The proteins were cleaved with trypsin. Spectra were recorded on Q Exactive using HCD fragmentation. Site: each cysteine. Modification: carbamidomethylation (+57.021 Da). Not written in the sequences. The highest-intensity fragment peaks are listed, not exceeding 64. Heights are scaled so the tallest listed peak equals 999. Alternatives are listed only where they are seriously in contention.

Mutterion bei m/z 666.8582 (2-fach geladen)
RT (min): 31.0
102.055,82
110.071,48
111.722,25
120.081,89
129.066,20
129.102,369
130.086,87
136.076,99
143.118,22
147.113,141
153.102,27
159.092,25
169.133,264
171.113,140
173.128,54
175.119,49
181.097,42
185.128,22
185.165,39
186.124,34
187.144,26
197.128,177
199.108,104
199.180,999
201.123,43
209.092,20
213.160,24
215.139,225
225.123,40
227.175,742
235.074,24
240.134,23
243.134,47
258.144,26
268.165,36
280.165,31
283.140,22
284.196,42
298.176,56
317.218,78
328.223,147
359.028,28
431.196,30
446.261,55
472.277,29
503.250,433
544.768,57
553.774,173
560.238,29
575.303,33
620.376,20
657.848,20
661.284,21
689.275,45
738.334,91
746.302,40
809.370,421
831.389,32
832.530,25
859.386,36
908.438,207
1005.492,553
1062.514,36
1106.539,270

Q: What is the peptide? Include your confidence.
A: LITPVAM(diox)EEGLK - probable, 90%

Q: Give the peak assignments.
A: 102.055 imm(E); 129.102 y1-H2O; 130.086 y1-NH3; 143.118 internal VA-CO; 147.113 y1; 169.133 internal PV-CO; 171.113 internal VA; 181.097 internal TP-H2O; 187.144 internal IT-CO; 197.128 internal PV; 199.108 internal TP; 199.180 a2; 215.139 internal IT; 227.175 b2; 235.074 internal AM(diox); 268.165 internal PVA; 280.165 internal TPV-H2O; 298.176 internal TPV; 317.218 y3; 328.223 b3; 431.196 internal PVAM(diox); 446.261 y4; 503.250 y9^2; 544.768 y10-H2O^2; 553.774 y10^2; 560.238 internal PVAM(diox)E; 575.303 y5; 657.848 precursor-H2O^2; 738.334 y6; 809.370 y7; 908.438 y8; 1005.492 y9; 1106.539 y10

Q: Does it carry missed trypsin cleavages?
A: None were missed.